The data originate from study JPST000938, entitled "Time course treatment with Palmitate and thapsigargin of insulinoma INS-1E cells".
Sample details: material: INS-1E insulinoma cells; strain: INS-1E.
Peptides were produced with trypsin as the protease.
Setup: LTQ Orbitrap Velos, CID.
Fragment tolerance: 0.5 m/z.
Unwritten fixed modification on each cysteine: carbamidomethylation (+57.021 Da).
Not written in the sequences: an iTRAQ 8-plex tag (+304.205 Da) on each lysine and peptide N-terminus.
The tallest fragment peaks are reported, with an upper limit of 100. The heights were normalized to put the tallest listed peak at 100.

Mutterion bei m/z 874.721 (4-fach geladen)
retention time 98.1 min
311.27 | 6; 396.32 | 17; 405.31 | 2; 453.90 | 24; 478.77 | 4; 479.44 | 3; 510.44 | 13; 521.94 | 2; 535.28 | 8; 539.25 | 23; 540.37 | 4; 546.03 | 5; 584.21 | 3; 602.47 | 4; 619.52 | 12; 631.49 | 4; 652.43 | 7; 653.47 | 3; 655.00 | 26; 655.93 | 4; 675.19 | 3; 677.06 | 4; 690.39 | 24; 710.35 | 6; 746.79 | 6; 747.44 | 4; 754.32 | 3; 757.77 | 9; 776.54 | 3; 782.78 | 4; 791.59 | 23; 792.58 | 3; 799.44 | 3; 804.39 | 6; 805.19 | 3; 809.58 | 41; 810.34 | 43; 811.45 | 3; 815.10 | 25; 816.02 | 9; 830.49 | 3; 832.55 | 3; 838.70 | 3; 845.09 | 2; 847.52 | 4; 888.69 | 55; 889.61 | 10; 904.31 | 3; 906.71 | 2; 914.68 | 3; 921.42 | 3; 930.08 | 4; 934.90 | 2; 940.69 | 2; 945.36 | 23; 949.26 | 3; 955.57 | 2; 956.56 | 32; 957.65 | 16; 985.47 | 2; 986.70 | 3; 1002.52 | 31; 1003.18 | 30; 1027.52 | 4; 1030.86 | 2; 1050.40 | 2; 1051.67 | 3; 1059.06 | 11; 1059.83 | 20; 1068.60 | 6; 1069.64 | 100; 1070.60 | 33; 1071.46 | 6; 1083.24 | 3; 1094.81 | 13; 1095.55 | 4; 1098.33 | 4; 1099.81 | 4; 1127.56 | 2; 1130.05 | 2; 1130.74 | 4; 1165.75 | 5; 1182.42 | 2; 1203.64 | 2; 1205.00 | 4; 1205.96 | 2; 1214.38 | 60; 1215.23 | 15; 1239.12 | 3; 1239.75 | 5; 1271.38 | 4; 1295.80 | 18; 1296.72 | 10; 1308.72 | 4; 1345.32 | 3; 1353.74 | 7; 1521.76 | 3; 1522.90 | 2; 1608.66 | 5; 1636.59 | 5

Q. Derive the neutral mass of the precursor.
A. M = (m/z − 1.00728) × 4 = 3494.855 Da.

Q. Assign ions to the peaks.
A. y4+ at 791.59, y4++ at 396.32, y5+ +D at 906.71, y5++ at 453.90, y6++ +L at 510.44, y10++ at 757.77, y11++ +D at 815.10, y12++ +F at 888.69, y13++ +L at 945.36, y14++ +D at 1002.52, y15++ +L at 1059.06, y16++ +A at 1094.81, y18++ +AA at 1165.75, y19++ +P at 1214.38, b3+ +EEF at 710.35, b4+ +V at 809.58, b5+ +F at 956.56, b6+ +I at 1069.64, b8++ +PA at 619.52, b9+ +A at 1308.72, b9++ at 655.00, b10++ +A at 690.39, b20++ at 1295.80, b6-H2O+ at 1051.67, a2+ at 535.28, y4+ iso1 at 792.58, b5+ iso1 at 957.65, b6+ iso1 at 1070.60

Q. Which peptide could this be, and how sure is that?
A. EEFVFIPAAALDLFDYM[Oxidation]LALDPSKR
Estimated probability: 99%
Other candidates: none close

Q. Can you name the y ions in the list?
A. y4, y5, y6, y10, y11, y12, y13, y14, y15, y16, y18 and y19.

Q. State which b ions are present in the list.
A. b3, b4, b5, b6, b8, b9, b10 and b20.

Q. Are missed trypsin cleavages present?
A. Count: 1. Location: after K24.

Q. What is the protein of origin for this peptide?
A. Cyclin-dependent kinase 13 (Cdk13, A0A8I6AEX0, Rattus norvegicus), residues 962 to 986; it is shared, with other genes numbering 1.